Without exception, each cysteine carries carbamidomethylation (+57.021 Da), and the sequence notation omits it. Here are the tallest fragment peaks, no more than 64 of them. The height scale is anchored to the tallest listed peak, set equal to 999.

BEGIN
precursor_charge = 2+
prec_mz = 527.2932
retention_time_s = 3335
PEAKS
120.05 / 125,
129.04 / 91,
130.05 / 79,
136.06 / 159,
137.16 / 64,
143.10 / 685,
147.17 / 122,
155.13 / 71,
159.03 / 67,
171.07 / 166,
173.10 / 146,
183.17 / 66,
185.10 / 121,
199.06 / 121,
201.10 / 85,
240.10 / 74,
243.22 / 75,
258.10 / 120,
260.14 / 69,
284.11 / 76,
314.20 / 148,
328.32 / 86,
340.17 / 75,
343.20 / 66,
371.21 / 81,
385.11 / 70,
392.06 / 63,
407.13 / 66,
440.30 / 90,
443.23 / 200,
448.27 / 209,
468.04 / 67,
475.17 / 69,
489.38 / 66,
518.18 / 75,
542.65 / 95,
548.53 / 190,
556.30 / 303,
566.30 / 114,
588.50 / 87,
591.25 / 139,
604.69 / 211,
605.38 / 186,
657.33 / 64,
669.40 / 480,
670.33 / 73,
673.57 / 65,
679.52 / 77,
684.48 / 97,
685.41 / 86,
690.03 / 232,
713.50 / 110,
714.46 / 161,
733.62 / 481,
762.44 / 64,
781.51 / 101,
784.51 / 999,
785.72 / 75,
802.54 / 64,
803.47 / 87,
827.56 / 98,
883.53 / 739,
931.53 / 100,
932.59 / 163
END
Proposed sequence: GIVDLIEER[+10.0083]
Estimated confidence: firm, 99%
Modifications: a heavy SILAC label on R9 | Chemical formula: C39[13C]6H78N8[15N]4O16 | Calculated monoisotopic mass: 1052.5741 Da | Precursor mass error: -2.2 ppm | Taxon: Homo sapiens | Precursor neutral mass: 1052.572 Da | Order not shown by the fragments: G1-I2
Matched peaks: 185.10 is y_1+, 314.20 is y_2+, 443.23 is y_3+, 556.30 is y_4+, 669.40 is y_5+, 784.51 is y_6+, 883.53 is y_7+, 171.07 is b_2+, 385.11 is b_4+, 143.10 is a_2+, 670.33 is y_5+ isotope

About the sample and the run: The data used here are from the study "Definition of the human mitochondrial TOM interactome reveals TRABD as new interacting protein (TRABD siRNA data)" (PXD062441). The sample under study is from Homo sapiens. The sample: strain: HEK293 Flp-In T-REx; material: whole cell lysate; medium: SILAC DMEM high glucose with 10% dialyzed FBS; time: 72 h after siRNA transfection; silac mix: TRABD siRNA versus non-targeting siRNA. Peptides were produced with trypsin as the protease. The fragmentation method was HCD, and the measurements were made on Orbitrap Ascend. MS2 resolution: low (0.5 m/z tolerance).